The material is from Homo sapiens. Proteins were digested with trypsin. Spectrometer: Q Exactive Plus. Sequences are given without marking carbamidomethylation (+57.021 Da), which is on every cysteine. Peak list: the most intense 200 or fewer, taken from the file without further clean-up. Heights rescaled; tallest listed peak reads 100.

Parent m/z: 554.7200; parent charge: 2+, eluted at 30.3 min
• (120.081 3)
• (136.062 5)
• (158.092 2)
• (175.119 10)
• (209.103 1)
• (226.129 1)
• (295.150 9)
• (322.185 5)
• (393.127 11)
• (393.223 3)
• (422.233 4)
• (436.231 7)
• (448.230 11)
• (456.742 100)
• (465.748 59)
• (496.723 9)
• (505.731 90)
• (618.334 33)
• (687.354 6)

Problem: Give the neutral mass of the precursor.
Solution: 1107.425 Da = 2 × (m/z − 1.00728).

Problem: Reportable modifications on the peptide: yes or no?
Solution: Yes (phosphorylation on S1 and phosphorylation on S3).

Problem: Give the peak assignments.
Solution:
mz,ion
175.119,y1 +R
322.185,y2 +F
393.223,y3 +A
618.334,y5 +PQ
158.092,y1-17
687.354,y6-98
422.233,y7-98^2
226.129,b2-98
393.127,b3-98
505.731,precursor-98^2
120.081,imm(F)

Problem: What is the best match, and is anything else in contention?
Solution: S[Phospho]RS[Phospho]PQAFR
How sure: very strong, 99%
Lower-ranked matches: none found

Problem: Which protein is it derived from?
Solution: E3 ubiquitin-protein ligase RBBP6 (RBBP6, Q7Z6E9), residues 770 to 777.